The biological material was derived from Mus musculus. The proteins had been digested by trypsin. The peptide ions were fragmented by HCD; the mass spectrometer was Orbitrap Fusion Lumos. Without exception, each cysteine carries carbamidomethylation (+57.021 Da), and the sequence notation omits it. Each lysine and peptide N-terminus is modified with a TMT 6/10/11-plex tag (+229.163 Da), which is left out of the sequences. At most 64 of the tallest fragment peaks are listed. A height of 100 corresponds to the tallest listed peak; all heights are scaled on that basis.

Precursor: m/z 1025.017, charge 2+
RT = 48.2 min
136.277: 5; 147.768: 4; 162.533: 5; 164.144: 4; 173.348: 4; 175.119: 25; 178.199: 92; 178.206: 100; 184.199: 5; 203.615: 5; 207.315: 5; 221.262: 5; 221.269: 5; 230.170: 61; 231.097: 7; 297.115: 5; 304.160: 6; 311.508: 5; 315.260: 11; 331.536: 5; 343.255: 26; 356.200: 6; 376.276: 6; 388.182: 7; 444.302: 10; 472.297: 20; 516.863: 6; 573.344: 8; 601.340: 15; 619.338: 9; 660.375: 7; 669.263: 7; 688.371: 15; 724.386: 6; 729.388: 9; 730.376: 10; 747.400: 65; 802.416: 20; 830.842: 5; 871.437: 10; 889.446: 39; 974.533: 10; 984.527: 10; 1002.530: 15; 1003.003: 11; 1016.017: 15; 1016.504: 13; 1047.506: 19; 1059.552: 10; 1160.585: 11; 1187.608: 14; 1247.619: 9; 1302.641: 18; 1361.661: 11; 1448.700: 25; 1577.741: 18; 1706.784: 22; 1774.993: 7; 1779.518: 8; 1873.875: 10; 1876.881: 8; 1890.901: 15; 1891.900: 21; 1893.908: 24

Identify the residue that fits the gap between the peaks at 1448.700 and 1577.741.
A residue mass of 129.043, that of glutamate (E), matches the observed gap of 129.041.

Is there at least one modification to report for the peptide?
No modification to report.

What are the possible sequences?
LEESNSIGQDQTLTER
Assignment confidence: near certain

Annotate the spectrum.
175.119 -> y1, 230.170 -> whole tag, 231.097 -> internal TE, 304.160 -> y2, 315.260 -> a1, 343.255 -> b1, 388.182 -> y3-17, 444.302 -> a2, 472.297 -> b2, 573.344 -> a3, 601.340 -> b3, 619.338 -> y5, 660.375 -> a4, 688.371 -> b4, 729.388 -> y6-18, 730.376 -> y6-17, 747.400 -> y6, 802.416 -> b5, 871.437 -> b6-18, 889.446 -> b6, 974.533 -> a7, 984.527 -> b7-18, 1002.530 -> b7, 1016.017 -> prec-18^2, 1016.504 -> prec-17^2, 1047.506 -> y9, 1059.552 -> b8, 1160.585 -> y10, 1187.608 -> b9, 1247.619 -> y11, 1302.641 -> b10, 1361.661 -> y12, 1448.700 -> y13, 1577.741 -> y14, 1706.784 -> y15

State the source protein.
SRSF protein kinase 1 (Srpk1, O70551), residues 330 to 345.

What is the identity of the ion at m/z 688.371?
The ion b4 accounts for m/z 688.371: the first 4 residues (LEES), charge 1+.

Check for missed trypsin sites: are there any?
Zero missed sites.

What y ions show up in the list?
y1, y2, y5, y6, y9, y10, y11, y12, y13, y14 and y15.